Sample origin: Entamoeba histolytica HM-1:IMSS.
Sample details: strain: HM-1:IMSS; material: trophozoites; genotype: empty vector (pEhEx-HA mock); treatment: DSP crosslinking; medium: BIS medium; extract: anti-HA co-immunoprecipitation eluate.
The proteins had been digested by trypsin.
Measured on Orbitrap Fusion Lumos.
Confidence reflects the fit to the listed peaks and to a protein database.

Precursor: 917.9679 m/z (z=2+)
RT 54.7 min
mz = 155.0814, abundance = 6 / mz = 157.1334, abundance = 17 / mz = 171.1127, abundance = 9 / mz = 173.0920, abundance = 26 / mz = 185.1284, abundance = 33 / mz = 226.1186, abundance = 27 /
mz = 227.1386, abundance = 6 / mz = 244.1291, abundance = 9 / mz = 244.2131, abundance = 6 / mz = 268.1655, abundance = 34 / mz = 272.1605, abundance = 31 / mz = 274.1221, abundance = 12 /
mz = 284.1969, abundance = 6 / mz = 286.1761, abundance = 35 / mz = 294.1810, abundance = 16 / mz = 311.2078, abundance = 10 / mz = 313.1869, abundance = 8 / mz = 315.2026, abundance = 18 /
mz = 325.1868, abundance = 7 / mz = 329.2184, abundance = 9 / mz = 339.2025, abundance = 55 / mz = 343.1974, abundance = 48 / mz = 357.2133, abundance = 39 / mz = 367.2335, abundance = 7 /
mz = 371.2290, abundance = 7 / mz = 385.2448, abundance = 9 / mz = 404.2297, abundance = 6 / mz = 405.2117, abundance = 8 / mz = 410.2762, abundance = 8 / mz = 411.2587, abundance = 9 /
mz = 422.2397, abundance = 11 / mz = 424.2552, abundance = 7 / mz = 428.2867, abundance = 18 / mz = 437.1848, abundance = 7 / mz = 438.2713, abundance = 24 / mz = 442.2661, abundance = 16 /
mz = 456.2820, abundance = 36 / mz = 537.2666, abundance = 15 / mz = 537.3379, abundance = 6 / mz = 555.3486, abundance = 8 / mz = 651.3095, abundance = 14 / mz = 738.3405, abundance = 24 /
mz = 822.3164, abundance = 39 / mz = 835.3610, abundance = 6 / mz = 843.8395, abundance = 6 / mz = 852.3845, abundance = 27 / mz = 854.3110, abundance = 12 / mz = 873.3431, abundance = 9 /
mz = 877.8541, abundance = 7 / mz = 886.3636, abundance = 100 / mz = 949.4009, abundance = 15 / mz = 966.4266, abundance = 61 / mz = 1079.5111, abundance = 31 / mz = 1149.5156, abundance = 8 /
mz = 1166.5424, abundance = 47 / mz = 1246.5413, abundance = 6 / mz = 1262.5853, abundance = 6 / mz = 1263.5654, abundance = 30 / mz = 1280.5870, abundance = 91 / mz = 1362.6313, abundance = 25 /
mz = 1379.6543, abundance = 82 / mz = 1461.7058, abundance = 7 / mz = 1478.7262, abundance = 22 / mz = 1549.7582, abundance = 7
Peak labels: 294.1810 is y_2; 422.2397 is y_3; 537.2666 is y_4; 651.3095 is y_5; 738.3405 is y_6; 852.3845 is y_7; 966.4266 is y_8; 1079.5111 is y_9; 1166.5424 is y_10; 1280.5870 is y_11; 1379.6543 is y_12; 1478.7262 is y_13; 1549.7582 is y_14; 185.1284 is b_2; 286.1761 is b_3; 357.2133 is b_4; 456.2820 is b_5; 555.3486 is b_6; 404.2297 is y_3-H2O; 405.2117 is y_3-NH3; 835.3610 is y_7-NH3; 949.4009 is y_8-NH3; 1149.5156 is y_10-NH3; 1262.5853 is y_11-H2O; 1263.5654 is y_11-NH3; 1362.6313 is y_12-NH3; 1461.7058 is y_13-NH3; 268.1655 is b_3-H2O; 339.2025 is b_4-H2O; 438.2713 is b_5-H2O; 537.3379 is b_6-H2O; 157.1334 is a_2; 329.2184 is a_4; 428.2867 is a_5; 155.0814 is int(AT-H2O); 171.1127 is int(AV); 173.0920 is int(AT); 226.1186 is int(ATA-H2O); 244.1291 is int(ATA); 272.1605 is int(TAV); 313.1869 is int(VVN); 343.1974 is int(ATAV); 371.2290 is int(TAVV)
Suggested sequence: IATAVVNSINNSNDQFK
Probability: 99%
Alternative assignments: -
Formula: C78H127N23O28
Precursor mass error: -0.5 ppm
Backbone bonds with an ion: 14 of 16
Protein: Sulfotransferase, putative (EHI_197340, C4LVF0)
Protein's organism: Entamoeba histolytica
Measured neutral mass: 1833.921 Da